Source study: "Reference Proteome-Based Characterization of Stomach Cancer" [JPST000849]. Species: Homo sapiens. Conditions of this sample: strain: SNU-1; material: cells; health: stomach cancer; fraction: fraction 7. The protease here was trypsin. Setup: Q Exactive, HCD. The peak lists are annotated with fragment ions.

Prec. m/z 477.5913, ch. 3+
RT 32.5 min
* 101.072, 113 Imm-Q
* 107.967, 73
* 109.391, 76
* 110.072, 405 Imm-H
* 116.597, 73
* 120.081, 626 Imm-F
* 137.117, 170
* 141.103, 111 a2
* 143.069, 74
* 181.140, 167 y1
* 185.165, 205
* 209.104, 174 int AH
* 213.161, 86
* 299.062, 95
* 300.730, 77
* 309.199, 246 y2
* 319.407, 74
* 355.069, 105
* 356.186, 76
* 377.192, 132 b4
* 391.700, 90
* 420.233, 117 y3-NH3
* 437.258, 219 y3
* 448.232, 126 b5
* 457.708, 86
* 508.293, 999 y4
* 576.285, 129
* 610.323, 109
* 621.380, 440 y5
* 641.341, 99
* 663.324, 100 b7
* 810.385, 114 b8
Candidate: APAHAQSFLAQQR[+6.0201] [99%]
Modifications: a heavy SILAC label on R13 | Theoretical neutral mass: 1429.7522 Da | Precursor mass error: -0.1 ppm | Matched intensity: 71% | Bond coverage: 8 of 12 | Species: Homo sapiens | Order not fixed by the main ion series: A1-H4, Q6-S7